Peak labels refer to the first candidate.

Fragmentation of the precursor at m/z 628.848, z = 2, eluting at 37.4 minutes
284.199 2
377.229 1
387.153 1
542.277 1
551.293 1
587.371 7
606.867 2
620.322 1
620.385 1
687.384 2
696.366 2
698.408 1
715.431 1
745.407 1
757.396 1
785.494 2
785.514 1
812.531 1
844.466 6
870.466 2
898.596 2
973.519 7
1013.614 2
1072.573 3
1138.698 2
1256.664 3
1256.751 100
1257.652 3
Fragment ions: y3 at 377.229; y5 at 587.371; y6 at 715.431; y7 at 844.466; y8 at 973.519; y9 at 1072.573; b3 at 284.199; b5 at 542.277; y6-NH3 at 698.408
Top candidate: ALVEEQPLVMK - good
Formula: C56H97N13O17S | Monoisotopic mass: 1255.6846 Da | From protein: Protein EXORDIUM-like 2 (EXL2, Q9FE06) | Protein positions: 24-34

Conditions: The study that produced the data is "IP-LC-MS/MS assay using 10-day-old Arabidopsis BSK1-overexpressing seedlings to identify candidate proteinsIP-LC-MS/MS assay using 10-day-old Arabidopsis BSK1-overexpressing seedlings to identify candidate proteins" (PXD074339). Species of origin: Arabidopsis thaliana. The study seeks proteins that interact with the kinase BSK1 in Arabidopsis. Conditions of this sample: material: seedlings; time: 10 days; extract: anti-GFP immunoprecipitation. Proteolytic enzyme: trypsin. Instrument: timsTOF Pro; fragmentation: CID.